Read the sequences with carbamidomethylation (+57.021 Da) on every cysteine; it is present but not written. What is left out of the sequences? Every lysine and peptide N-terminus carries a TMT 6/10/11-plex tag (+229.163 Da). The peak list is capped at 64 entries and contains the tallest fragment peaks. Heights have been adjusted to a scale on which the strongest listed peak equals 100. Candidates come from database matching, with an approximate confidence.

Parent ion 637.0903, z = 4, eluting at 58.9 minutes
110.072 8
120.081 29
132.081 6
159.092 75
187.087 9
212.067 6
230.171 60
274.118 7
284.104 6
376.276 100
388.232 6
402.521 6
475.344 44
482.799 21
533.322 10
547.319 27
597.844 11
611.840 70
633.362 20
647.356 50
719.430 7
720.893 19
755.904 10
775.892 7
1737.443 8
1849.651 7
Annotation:
- 376.28: y1 +K
- 475.34: y2 +V
- 482.80: b4 2+
- 547.32: b5 2+ +E
- 611.84: b6 2+ +E
- 647.36: b7 2+ +A
- 720.89: b8 2+ +F
- 274.12: int(SW)
- 120.08: Imm-F
- 159.09: Imm-W
- 230.17: intact tag
Likeliest peptide: FKTEEEAFSWNNEVK - firm
Chemical formula: C108[13C]12H180N23[15N]3O34; Monoisotopic mass: 2544.3469 Da; Bond coverage: 7 of 14; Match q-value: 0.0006; Species: Danio rerio; Measured neutral mass: 2544.332 Da

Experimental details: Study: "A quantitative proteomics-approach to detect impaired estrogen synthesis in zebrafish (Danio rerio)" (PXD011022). This sample is of Danio rerio origin. Proteins were subjected to digestion with trypsin. The data come from Q Exactive.